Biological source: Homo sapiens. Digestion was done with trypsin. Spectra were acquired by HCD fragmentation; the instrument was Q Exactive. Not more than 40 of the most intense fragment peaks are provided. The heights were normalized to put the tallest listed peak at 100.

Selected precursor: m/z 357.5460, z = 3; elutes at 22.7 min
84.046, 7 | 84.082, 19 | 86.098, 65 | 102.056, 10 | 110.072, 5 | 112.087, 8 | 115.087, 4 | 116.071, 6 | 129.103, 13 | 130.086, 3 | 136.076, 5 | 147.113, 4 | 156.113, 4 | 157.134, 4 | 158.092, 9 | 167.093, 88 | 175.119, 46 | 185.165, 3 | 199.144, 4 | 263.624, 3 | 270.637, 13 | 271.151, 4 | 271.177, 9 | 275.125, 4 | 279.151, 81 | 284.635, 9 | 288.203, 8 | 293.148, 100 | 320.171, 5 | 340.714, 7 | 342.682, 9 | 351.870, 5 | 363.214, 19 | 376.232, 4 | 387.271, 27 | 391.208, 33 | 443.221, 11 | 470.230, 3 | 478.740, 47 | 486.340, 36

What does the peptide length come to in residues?
The peptide is 8 residues long.

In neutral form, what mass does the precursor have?
First m/z − 1.00728, then × 3: 1069.616 Da.

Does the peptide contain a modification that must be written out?
Yes, carbamidomethylation on H4.

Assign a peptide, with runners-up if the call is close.
RYAH(+57.02)VVLR [90%]

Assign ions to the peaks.
293.15: b4(2+), 86.10: imm. L/I, 175.12: y1, 486.34: y4, 391.21: b3, 387.27: y3, 363.21: a3, 158.09: y1-NH3, 342.68: b5(2+), 271.18: y2-NH3, 284.64: b4-NH3(2+), 288.20: y2, 112.09: imm. R-NH3, 340.71: y5(2+), 110.07: imm. H, 320.17: b2, 351.87: parent-NH3(3+), 136.08: imm. Y, 376.23: y6(2+), 199.14: int VV

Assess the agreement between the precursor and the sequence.
Calc. m/z 357.5454, error +1.6 ppm.

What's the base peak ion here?
The ion observed at m/z 293.148 is b4(2+). It represents the first 4 residues (RYAH), charge 2+.

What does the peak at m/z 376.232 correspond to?
The peak at m/z 376.232 is the ion y6(2+), which here means the last 6 residues (AHVVLR), charge 2+.